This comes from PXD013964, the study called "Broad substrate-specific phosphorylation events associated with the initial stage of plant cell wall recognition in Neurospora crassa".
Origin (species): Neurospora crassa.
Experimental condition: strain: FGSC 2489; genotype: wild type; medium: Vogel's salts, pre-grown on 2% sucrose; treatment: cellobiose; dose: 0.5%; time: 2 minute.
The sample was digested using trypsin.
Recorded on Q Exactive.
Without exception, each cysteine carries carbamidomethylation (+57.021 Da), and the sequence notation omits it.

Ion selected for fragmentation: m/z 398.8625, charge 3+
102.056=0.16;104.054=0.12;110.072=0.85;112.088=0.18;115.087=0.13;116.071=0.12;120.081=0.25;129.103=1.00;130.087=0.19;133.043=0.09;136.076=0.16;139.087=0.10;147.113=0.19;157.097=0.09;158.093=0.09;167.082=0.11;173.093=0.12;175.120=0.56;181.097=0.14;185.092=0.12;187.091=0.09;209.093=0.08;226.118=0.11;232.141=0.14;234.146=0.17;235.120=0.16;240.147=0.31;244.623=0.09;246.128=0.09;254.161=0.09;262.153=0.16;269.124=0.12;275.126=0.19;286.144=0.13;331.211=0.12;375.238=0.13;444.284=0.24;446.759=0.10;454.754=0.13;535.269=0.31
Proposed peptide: HHVNTACLSR, confident, 99%
Modified residues: only the fixed ones
Chemical formula: C48H79N19O15S
Monoisotopic mass: 1193.5724 Da
Error: -5.6 ppm
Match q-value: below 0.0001
Source protein: Uncharacterized protein (NCU02492, Q7SG72)
Peak annotations: immonium H at 110.072, immonium R-NH3 at 112.088, immonium C(cam) at 133.043, y1-NH3 at 158.093, y1 at 175.120, b4 2+ at 244.623, y2 at 262.153, b2 at 275.126, b5-H2O 2+ at 286.144, y3 at 375.238, y4 at 535.269